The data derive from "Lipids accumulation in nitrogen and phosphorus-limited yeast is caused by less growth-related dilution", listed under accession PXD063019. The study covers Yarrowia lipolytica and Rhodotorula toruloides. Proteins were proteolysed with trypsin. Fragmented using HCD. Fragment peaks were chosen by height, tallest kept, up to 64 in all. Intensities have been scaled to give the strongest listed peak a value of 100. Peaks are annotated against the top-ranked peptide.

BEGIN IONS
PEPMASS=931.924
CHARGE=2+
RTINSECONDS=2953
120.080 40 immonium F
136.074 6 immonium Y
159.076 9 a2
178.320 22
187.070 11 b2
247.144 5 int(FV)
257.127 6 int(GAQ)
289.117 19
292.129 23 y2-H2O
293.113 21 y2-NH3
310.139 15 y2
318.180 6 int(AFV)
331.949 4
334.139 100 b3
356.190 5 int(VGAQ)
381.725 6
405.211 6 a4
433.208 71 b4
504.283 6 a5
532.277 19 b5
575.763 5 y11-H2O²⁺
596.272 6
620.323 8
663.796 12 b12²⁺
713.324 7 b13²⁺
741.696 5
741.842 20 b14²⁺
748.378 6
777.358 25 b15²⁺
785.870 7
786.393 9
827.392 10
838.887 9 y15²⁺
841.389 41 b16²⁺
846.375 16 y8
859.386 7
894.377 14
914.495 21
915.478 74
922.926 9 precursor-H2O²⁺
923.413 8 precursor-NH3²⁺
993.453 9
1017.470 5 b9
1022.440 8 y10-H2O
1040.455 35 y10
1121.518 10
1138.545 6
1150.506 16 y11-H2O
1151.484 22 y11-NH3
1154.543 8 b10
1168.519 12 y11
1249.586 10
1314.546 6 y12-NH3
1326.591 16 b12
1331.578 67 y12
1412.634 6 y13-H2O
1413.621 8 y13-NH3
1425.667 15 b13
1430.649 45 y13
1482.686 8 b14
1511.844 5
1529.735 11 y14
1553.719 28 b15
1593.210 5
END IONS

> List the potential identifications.
* DAFVVYQGHHGDVGAQY | almost certain

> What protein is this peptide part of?
NADH-ubiquinone oxidoreductase 78 kDa subunit, mitochondrial (FGENESH: predicted gene_3.235, A0A0K3CAL9, Rhodotorula toruloides), residues 594 to 610 (not unique: other genes encoding it, 3).